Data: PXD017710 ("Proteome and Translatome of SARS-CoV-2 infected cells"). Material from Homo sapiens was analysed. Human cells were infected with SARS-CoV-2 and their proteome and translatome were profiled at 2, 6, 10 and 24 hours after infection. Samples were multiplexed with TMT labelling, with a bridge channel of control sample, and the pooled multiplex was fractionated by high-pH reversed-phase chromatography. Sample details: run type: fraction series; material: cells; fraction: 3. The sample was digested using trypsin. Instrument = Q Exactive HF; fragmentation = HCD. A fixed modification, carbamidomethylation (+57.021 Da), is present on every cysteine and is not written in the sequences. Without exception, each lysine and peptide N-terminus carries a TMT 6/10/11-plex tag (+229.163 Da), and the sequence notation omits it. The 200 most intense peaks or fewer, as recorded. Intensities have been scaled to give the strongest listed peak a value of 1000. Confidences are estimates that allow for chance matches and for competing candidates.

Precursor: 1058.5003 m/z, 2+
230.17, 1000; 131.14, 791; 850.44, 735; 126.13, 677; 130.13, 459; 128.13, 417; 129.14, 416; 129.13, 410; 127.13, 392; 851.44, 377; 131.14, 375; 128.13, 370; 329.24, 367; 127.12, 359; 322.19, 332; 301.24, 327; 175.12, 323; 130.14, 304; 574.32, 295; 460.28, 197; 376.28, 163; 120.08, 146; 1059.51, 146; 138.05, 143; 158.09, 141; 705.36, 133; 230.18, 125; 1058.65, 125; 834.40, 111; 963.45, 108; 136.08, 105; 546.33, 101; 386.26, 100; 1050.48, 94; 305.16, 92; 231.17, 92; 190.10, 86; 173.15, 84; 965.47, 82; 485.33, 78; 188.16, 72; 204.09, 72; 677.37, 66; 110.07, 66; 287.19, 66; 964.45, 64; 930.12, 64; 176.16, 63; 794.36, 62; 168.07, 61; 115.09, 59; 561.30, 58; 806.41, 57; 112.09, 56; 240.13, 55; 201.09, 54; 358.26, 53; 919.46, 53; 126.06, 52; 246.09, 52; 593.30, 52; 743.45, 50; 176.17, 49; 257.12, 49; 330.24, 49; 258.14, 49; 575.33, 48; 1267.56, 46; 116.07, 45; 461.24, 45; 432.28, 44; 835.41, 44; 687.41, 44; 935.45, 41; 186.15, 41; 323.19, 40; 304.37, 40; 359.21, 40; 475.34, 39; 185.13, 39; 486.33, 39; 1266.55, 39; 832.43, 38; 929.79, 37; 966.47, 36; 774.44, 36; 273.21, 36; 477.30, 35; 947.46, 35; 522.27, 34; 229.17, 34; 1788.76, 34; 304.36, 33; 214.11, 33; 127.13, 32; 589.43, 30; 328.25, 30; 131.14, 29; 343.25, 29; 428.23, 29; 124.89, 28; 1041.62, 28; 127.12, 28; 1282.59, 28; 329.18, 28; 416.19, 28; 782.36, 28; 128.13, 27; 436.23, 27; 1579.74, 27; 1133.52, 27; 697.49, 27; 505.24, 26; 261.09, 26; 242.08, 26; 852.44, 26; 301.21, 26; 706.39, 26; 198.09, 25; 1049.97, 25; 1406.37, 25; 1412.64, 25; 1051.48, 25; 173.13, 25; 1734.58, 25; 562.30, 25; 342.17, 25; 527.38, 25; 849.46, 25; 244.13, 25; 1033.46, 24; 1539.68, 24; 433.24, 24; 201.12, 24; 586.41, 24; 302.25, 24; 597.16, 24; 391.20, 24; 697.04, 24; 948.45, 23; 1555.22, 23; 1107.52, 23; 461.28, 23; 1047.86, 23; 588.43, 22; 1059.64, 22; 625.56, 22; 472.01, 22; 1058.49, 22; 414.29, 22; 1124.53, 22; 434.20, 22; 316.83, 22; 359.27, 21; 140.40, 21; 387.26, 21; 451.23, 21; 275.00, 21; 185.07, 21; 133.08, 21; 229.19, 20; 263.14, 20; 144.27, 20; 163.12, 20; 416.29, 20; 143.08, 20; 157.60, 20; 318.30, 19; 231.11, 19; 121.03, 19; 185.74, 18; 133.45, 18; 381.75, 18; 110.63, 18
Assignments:
* 175.12 = y1
* 322.19 = y2
* 451.23 = y3
* 522.27 = y4
* 593.30 = y5
* 706.39 = y6
* 850.44 = y8
* 965.47 = y9
* 1282.59 = y12
* 329.24 = b1
* 460.28 = b2
* 574.32 = b3
* 705.36 = b4
* 834.40 = b5
* 963.45 = b6
* 1050.48 = b7
* 1266.55 = b9
* 158.09 = y1-NH3
* 305.16 = y2-NH3
* 434.20 = y3-NH3
* 505.24 = y4-NH3
* 832.43 = y8-H2O
* 947.46 = y9-H2O
* 1133.52 = b8-H2O
* 301.24 = a1
* 432.28 = a2
* 546.33 = a3
* 677.37 = a4
* 806.41 = a5
* 935.45 = a6
* 1049.97 = prec-NH3(2+)
* 1058.49 = prec(2+)
* 115.09 = int(AA-CO)
* 143.08 = int(AA)
* 173.13 = int(SL-CO)
* 185.13 = int(LA)
* 201.09 = int(AE)
* 201.12 = int(SL)
* 240.13 = int(GSL-H2O)
* 246.09 = int(MN)
* 258.14 = int(GSL)
* 261.09 = int(ME)
* 329.18 = int(GSLA)
* 112.09 = immonium R-NH3
* 120.08 = immonium F
* 230.17 = cleaved tag
* 126.13 = tag reporter
* 127.12 = tag reporter
* 127.12 = tag reporter
* 127.13 = tag reporter
* 127.13 = tag reporter
* 128.13 = tag reporter
* 128.13 = tag reporter
* 128.13 = tag reporter
* 129.13 = tag reporter
* 129.14 = tag reporter
* 130.13 = tag reporter
* 130.14 = tag reporter
* 131.14 = tag reporter
* 131.14 = tag reporter
* 131.14 = tag reporter
* 231.17 = cleaved tag iso1
* 302.25 = a1 iso1
* 323.19 = y2 iso1
* 330.24 = b1 iso1
* 461.28 = b2 iso1
* 575.33 = b3 iso1
* 835.41 = b5 iso1
* 851.44 = y8 iso1
* 852.44 = y8 iso2
* 964.45 = b6 iso1
* 966.47 = y9 iso1
* 1051.48 = b7 iso1
* 1267.56 = b9 iso1
Peptide: VMNMEESTN[+0.9840]GSLAAEFR, probability 0.99
Formula: C85[13C]4H143N22[15N]O32S2; Mass error: +2.1 ppm; Intensity explained: 74%; Backbone bonds with an ion: 15 of 16; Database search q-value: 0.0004; From protein: Signal transducer and activator of transcription 1-alpha/beta (STAT1, P42224); Location: 389-405; Taxon: Homo sapiens